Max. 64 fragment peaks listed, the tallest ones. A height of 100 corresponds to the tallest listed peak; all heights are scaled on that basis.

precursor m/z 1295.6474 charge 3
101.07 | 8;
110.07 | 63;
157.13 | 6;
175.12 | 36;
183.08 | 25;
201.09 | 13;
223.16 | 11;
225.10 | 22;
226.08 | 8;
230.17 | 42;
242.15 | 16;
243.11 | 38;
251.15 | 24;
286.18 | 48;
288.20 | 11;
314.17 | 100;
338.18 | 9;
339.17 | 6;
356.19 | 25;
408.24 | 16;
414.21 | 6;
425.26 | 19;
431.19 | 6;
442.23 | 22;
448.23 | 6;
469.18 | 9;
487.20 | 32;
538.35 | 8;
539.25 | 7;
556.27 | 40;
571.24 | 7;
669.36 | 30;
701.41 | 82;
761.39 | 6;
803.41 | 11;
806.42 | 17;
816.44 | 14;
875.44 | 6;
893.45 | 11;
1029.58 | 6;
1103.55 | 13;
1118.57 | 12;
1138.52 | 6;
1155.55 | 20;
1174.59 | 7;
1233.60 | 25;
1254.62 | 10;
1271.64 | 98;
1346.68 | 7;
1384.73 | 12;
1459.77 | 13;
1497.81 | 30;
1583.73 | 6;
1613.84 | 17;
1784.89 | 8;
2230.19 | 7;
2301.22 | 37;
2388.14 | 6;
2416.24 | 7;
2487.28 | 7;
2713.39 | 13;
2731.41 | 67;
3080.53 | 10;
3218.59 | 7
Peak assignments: [(175.12, "y1"), (288.20, "y2"), (425.26, "y3"), (538.35, "y4"), (701.41, "y5"), (816.44, "y6"), (1103.55, "y9"), (1174.59, "y10"), (1271.64, "y11"), (1384.73, "y12"), (1497.81, "y13"), (1784.89, "y16"), (201.09, "b2"), (314.17, "b3"), (442.23, "b4"), (556.27, "b5"), (669.36, "b6"), (806.42, "b7"), (893.45, "b8"), (1155.55, "b10"), (2388.14, "b20"), (408.24, "y3-NH3"), (1254.62, "y11-NH3"), (2713.39, "y23-NH3"), (183.08, "b2-H2O"), (539.25, "b5-NH3"), (875.44, "b8-H2O"), (1138.52, "b10-NH3"), (286.18, "a3"), (223.16, "internal LH-CO"), (225.10, "internal HS"), (242.15, "internal IQ"), (243.11, "internal QN"), (251.15, "internal LH"), (338.18, "internal LHS"), (356.19, "internal IQN"), (414.21, "internal YIH"), (431.19, "internal DPFA"), (487.20, "internal HSFD"), (571.24, "internal PAGTED"), (101.07, "immonium Q"), (110.07, "immonium H"), (230.17, "tag ion")]
Assignment: (ac)-SAIQNLHSFDPFADASK(tmt)GDDLLPAGTEDYIHIR (prob. 99%)
Mods: acetylation on the N-terminus and a TMT 6/10/11-plex tag on K17 | Precursor error: -0.4 ppm | Bond coverage: 20 of 32 | Protein: Eukaryotic translation initiation factor 1 (EIF1, P41567) | Precursor neutral mass: 3883.920 Da | Order not shown by the fragments: S1-A2, F9-D10, P11-K17, G18-D20, G25-E27

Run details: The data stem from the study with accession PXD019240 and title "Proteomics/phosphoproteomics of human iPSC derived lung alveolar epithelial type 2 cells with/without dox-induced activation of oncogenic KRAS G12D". The sample is from Homo sapiens. Sample conditions: strain: iPSC line with NKX2-1 GFP and SFTPC tdTomato reporters; material: iPSC-derived alveolar epithelial type 2 cells; genotype: doxycycline-inducible KRAS G12D in AAVS1; extract: whole proteome; tmt mix: doxycycline vs vehicle. Digest: trypsin. The instrument used was Q Exactive HF-X. Fragments with a clear isotope pattern were recalculated as singly charged ions.